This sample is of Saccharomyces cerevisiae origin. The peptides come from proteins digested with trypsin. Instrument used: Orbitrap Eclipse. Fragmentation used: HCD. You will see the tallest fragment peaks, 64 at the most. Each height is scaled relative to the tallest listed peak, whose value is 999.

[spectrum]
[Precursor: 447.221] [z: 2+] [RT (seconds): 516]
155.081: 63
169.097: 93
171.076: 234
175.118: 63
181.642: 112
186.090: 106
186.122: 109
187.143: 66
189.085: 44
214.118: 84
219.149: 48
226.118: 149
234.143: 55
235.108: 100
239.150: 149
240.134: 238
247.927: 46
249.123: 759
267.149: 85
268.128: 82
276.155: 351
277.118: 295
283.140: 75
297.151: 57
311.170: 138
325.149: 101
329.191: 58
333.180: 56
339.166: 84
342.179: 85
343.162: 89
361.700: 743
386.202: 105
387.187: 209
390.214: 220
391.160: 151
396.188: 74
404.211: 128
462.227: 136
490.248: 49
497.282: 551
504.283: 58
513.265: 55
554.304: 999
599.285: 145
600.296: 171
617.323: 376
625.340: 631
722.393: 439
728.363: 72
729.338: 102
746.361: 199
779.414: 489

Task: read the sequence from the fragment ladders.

Precursor (2+) at m/z 447.221: neutral mass 892.427 Da.

y ladder as read from the C-terminus, with water plus a proton (19.018) as the base:
y2 276.155: +257.137 = a gap that fits E + K, or R + T (order open)
y3 404.211: +128.056 = Q
y5 617.323: +213.112 = a gap that fits G + R, or N + V (order open)
y6 746.361: +129.038 = E
From: last y ion; to: whole peptide (MH+); difference: 147.07 = F

Beginning at a proton (1.007), read the b ions from the N-terminus:
b2 277.118: +276.111 = a gap that fits E + F (order open)
b3 391.160: +114.042 = N

The complement of y 404.211 lies 99.07 from b 391.160: V

The steps fix FENVQ(257.137 Da), where a mass stands for residues that they leave open.

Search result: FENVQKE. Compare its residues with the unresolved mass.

- KE: calculated 257.138, observed 257.137
Its calculated mass is 892.429 Da, and the precursor gives 892.427.

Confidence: fairly confident
Marked peaks: 249.123 a(2), 276.155 y(2), 277.118 b(2), 325.149 internal-ENV-H2O, 342.179 internal-NVQ, 343.162 internal-ENV, 386.202 y(3)-H2O, 387.187 y(3)-NH3, 391.160 b(3), 404.211 y(3), 600.296 y(5)-NH3, 617.323 y(5), 728.363 b(6)-H2O, 729.338 y(6)-NH3, 746.361 y(6)